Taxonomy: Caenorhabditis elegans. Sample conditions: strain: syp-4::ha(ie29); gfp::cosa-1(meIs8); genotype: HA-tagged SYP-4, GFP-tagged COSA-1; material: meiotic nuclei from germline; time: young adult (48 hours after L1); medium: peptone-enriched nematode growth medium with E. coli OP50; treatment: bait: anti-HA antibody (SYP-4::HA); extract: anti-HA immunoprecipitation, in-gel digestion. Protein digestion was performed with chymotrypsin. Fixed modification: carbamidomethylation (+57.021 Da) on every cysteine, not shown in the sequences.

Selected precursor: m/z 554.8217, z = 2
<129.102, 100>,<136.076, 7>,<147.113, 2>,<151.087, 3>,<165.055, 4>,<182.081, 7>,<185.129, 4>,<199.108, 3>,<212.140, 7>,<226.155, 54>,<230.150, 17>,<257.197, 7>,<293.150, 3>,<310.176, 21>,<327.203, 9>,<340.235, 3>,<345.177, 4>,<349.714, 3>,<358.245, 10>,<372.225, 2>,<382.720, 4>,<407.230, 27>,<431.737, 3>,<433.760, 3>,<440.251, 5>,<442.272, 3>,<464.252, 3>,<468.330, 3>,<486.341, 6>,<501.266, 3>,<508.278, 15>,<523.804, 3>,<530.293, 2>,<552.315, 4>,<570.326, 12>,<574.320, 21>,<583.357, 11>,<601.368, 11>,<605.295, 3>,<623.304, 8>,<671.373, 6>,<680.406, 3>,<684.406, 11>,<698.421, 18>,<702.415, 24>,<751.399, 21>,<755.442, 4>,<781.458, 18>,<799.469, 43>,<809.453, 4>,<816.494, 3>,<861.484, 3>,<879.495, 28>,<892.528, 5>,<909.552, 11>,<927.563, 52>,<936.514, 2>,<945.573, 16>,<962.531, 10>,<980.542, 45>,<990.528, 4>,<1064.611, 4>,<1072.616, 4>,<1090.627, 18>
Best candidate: KTKKDTPKY (99%)
Molecular formula: C50H85N13O15
Theoretical neutral mass: 1107.6288 Da
Precursor error: +0.0 ppm
Explained intensity: 66%
Bond coverage: 8 of 8
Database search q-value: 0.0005
Protein's organism: Caenorhabditis elegans
Neutral mass: 1107.629 Da
Fragment matches:
182.081 y1
310.176 y2
407.230 y3
508.278 y4
623.304 y5
751.399 y6
879.495 y7
440.251 y7++
980.542 y8
230.150 b2
358.245 b3
486.341 b4
601.368 b5
702.415 b6
799.469 b7
927.563 b8
293.150 y2-NH3
605.295 y5-H2O
861.484 y7-H2O
431.737 y7-NH3++
962.531 y8-H2O
212.140 b2-H2O
340.235 b3-H2O
468.330 b4-H2O
583.357 b5-H2O
684.406 b6-H2O
781.458 b7-H2O
909.552 b8-H2O
199.108 internal TP
226.155 internal PK
257.197 internal KK
327.203 internal TPK
345.177 internal KDT
372.225 internal KKD
136.076 Y immonium